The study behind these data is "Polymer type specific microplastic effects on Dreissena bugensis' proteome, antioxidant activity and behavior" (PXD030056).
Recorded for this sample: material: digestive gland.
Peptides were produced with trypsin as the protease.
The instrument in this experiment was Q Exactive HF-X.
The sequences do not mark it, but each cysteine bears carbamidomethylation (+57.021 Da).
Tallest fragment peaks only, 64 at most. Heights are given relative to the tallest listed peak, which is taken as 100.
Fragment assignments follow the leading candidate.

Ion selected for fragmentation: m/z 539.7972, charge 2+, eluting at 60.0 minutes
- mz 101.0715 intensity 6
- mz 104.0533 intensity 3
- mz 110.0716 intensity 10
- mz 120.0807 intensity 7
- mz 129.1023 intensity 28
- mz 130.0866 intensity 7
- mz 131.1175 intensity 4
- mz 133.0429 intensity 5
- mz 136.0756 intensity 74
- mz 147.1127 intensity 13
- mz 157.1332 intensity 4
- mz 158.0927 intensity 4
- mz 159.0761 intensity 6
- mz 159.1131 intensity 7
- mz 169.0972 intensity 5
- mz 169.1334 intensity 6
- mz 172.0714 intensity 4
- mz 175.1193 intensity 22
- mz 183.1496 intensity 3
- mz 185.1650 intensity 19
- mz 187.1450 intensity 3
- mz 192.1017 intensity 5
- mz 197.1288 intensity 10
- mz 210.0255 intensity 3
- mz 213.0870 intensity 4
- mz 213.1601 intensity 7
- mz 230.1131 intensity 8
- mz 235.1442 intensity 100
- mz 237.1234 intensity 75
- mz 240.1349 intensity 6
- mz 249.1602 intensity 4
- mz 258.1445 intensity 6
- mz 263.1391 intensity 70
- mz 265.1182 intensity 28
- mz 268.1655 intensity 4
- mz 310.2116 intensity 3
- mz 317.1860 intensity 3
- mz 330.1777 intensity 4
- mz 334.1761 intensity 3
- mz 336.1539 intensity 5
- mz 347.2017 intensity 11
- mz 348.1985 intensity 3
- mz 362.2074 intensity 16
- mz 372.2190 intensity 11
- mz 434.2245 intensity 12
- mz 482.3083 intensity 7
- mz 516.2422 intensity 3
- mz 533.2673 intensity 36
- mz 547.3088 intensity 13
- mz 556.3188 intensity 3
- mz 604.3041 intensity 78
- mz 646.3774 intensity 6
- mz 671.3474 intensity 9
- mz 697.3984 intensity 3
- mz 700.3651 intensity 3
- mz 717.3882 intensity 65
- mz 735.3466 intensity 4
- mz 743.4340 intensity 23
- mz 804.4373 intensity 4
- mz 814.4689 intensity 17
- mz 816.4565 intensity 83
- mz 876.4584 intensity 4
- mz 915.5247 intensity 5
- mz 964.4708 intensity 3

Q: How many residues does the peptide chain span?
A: It has 10 residues.

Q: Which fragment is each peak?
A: y1 at 175.1193, y3 at 347.2017, y5 at 533.2673, y6 at 604.3041, y7 at 717.3882, y8 at 816.4565, y9 at 915.5247, b2 at 263.1391, b3 at 362.2074, y1-NH3 at 158.0927, y3-NH3 at 330.1777, y5-NH3 at 516.2422, y7-NH3 at 700.3651, a2 at 235.1442, internal VI-CO at 185.1650, internal VI at 213.1601, imm. Y at 136.0756

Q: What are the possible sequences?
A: YVVIAGETAR
Match probability: 99%
Competing matches: none

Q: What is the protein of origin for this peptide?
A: Basement membrane-specific heparan sulfate proteoglycan core protein (DPMN_129146, A0A9D4H579, Dreissena polymorpha), residues 165 to 174 (not unique: other genes encoding it, 1).

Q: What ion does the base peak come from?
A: m/z 235.1442 is due to a2, that is, the first 2 residues (YV), charge 1+, minus CO.

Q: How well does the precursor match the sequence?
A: Theoretical m/z = 539.7982, thus error = -1.9 ppm.

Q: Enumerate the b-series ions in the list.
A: b2 and b3.